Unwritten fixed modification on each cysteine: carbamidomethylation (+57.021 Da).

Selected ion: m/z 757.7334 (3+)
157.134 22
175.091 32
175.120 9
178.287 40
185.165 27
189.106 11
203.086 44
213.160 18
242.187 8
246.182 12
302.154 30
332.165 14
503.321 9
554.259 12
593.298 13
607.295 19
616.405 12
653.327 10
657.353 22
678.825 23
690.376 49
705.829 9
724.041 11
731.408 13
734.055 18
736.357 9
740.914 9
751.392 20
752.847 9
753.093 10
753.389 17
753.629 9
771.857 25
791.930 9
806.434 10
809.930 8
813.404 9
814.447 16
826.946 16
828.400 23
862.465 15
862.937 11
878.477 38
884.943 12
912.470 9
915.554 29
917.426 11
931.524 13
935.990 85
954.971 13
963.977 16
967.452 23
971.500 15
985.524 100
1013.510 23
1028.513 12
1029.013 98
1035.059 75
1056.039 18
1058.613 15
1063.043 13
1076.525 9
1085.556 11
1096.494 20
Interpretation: AMVVDQFREHE(+14.02)GEIITGVVK
ID confidence: 0.90
Elemental formula: C100H163N27O31S | Source protein: Transcription termination/antitermination protein NusA (nusA, P0AFF8) | Taxon: Escherichia coli | Precursor neutral mass: 2270.178 Da
Fragment annotation: a2 = 175.091, b2 = 203.086, y2 = 246.182, b3 = 302.154, y5 = 503.321, b10^2 = 607.295, y6 = 616.405, y17^3 = 657.353, b11^2 = 678.825, y18^3 = 690.376, y19^3 = 734.055, y13^2 = 740.914, b13^2 = 771.857, y14^2 = 814.447, b14^2 = 828.400, y15^2 = 878.477, b15^2 = 884.943, y9 = 915.554, y16^2 = 935.990, b17-H2O^2 = 954.971, b17^2 = 963.977, y17^2 = 985.524, b18^2 = 1013.510, y18^2 = 1035.059, y10 = 1058.613, b19^2 = 1063.043, b9 = 1076.525

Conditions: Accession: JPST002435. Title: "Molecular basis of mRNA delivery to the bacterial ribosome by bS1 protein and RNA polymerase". The sample originates from Escherichia coli. Experimental condition: fraction: peptide SEC fraction 8. Cleaved with trypsin. Fragment spectra were generated by HCD and measured on Orbitrap Fusion Lumos.